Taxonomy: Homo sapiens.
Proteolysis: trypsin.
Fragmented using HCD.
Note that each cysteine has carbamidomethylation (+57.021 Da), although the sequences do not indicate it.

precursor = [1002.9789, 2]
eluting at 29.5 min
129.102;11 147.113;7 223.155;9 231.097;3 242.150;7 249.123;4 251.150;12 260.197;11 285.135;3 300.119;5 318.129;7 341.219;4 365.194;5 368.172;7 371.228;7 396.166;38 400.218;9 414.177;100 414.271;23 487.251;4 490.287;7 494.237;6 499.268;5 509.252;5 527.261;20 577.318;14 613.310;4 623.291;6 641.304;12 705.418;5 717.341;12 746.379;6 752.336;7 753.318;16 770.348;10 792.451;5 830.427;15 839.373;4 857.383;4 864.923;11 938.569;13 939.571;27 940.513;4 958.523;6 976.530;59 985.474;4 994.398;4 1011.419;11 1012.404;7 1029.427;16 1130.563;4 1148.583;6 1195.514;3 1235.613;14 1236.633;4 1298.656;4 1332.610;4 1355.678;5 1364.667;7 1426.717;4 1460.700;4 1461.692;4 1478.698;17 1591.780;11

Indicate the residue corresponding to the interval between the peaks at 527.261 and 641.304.
The match is asparagine (N): gap 114.043, residue mass 114.043.

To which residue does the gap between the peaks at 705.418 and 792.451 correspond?
Subtraction gives 87.033, which matches the residue mass of serine (S) (87.032).

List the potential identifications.
1) EFHLNESGDPSSKSTEIK: confident, 99%

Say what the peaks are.
414.177: b3
976.530: y9
396.166: b3-H2O
527.261: b4
1478.698: y14
1029.427: b9
753.318: b6-NH3
577.318: y5
1235.613: y12
641.304: b5
251.150: internal-HL
1591.780: y15
864.923: y16++
1011.419: b9-H2O
260.197: y2
129.102: y1-H2O
770.348: b6
400.218: internal-PSSK
223.155: internal-HL-CO
752.336: b6-H2O
318.129: internal-STE
490.287: y4
147.113: y1
1012.404: b9-NH3
371.228: y3-H2O
623.291: b5-H2O
958.523: y9-H2O
494.237: internal-HLNE
1148.583: y11
705.418: y6
509.252: b4-H2O
792.451: y7
499.268: a4
300.119: internal-DPS
365.194: internal-HLN
249.123: a2
857.383: b7
613.310: a5
1461.692: y14-H2O M+1
1130.563: y11-H2O
1460.700: y14-H2O
839.373: b7-H2O
487.251: internal-PSSKS
231.097: internal-TE
285.135: internal-FH

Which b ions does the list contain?
b3, b4, b5, b6, b7 and b9.

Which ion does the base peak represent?
That's b3 at m/z 414.177, in other words the first 3 residues (EFH), charge 1+.

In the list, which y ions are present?
y1, y2, y4, y5, y6, y7, y9, y11, y12, y14, y15 and y16.

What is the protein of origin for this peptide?
Protein SET (SET, Q01105), residues 155 to 172.